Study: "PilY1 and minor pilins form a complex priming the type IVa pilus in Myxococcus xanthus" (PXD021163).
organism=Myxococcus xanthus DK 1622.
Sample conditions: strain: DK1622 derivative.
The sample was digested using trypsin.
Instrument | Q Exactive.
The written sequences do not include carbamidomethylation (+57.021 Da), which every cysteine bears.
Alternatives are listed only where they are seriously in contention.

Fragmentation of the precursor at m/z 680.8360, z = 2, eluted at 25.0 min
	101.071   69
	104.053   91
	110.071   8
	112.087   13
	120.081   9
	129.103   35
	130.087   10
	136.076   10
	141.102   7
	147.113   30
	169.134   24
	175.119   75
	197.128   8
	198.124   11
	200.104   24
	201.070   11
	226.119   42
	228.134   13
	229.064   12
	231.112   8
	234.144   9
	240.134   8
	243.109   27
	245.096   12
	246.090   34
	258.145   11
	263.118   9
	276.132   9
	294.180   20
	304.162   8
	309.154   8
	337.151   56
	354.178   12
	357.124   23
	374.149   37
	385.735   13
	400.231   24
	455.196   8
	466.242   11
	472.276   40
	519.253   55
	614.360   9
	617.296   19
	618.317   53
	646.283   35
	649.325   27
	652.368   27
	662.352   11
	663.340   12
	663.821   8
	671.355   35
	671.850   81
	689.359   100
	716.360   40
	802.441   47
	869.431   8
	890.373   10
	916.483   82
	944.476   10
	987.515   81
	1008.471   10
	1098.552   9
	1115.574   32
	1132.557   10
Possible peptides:
#1 MNQANLAVSQER (very high)
Modified residues: none | Elemental formula: C54H93N19O20S | Cleavages seen: 9 of 11 | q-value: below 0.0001 | Protein: Serine/threonine kinase family protein (MXAN_0117, Q1DG23) | Residues: 658-669 | Taxon: Myxococcus xanthus | Precursor neutral mass: 1359.657 Da | Stretches of unproven order: M1-N2, S9-Q10
Fragment annotation:
y6: 689.36
Imm-M: 104.05
y8: 916.48
y9: 987.52
y1: 175.12
Imm-Q: 101.07
y4: 519.25
y5: 618.32
y7: 802.44
b3: 374.15
y6-H2O: 671.36
b2: 246.09
y10: 1115.57
int. NQ: 243.11
int. QA: 200.10
b3-NH3: 357.12
int. NL: 228.13
Imm-R-NH3: 112.09
b2-NH3: 229.06
int. AVS: 258.15
y10-NH3: 1098.55
y2: 304.16
int. AVS-H2O: 240.13